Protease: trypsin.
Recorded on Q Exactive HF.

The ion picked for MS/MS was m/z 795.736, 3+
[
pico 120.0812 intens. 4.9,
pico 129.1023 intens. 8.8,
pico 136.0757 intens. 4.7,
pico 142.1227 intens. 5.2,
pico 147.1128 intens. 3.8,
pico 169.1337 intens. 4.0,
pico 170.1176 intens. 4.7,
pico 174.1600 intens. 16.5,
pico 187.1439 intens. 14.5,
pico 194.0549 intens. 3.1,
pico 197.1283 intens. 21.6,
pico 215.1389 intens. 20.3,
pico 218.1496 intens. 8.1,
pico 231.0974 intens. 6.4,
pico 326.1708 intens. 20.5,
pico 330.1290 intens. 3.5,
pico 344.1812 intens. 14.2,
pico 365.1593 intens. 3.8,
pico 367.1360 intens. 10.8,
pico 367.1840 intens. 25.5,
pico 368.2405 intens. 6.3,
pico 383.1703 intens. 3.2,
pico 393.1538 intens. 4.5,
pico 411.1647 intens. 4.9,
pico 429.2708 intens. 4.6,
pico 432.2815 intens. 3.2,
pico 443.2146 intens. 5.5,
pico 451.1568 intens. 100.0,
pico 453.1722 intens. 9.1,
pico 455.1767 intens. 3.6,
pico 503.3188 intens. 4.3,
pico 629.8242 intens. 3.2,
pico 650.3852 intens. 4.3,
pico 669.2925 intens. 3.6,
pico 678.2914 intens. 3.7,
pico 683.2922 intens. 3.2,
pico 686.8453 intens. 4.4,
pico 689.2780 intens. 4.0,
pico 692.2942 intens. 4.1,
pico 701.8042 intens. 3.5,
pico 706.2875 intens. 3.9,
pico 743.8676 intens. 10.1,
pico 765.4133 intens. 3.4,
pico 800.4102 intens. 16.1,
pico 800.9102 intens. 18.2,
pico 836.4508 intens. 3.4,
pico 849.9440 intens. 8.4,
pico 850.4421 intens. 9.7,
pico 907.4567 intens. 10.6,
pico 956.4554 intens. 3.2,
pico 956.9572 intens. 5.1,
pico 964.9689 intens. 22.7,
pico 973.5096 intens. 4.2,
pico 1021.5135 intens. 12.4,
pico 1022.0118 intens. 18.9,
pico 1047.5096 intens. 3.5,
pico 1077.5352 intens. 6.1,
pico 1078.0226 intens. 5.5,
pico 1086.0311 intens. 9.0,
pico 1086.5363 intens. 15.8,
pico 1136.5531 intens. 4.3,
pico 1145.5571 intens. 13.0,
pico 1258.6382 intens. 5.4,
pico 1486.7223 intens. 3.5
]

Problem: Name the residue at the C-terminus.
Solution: K (lysine).

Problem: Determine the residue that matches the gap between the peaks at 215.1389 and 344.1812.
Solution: With a residue mass of 129.0426, glutamate (E) matches the gap of 129.0423.

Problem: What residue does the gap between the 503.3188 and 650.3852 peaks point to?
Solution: gap=147.0664; residue=phenylalanine (F); residue mass=147.0684

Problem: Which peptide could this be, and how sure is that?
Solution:
  LTEIDDVLNNLGDHADFATIAK (confidence 99%)

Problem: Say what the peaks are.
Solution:
147.1128,y1
218.1496,y2
432.2815,y4
503.3188,y5
650.3852,y6
765.4133,y7
836.4508,y8
973.5096,y9
1145.5571,y11
1258.6382,y12
629.8242,y12^2
686.8453,y13^2
1486.7223,y14
743.8676,y14^2
800.4102,y15^2
849.9440,y16^2
907.4567,y17^2
964.9689,y18^2
1021.5135,y19^2
1086.0311,y20^2
1136.5531,y21^2
215.1389,b2
344.1812,b3
129.1023,y1-H2O
956.4554,y18-NH3^2
197.1283,b2-H2O
326.1708,b3-H2O
187.1439,a2
231.0974,internal TE
330.1290,internal DDV
443.2146,internal IDDV
120.0812,immonium F
800.9102,y15^2+i
850.4421,y16^2+i
956.9572,y18-NH3^2+i
1022.0118,y19^2+i
1086.5363,y20^2+i

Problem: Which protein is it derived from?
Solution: DUF1398 domain-containing protein (Nizo2260_2759, A0AB34XYV5, Lactiplantibacillus plantarum), residues 5 to 26; the same sequence is also encoded elsewhere (other genes: 3).

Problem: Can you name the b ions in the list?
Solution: b2 and b3.

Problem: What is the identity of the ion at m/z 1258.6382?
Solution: The ion observed at m/z 1258.6382 is y12. It represents the last 12 residues (LGDHADFATIAK), charge 1+.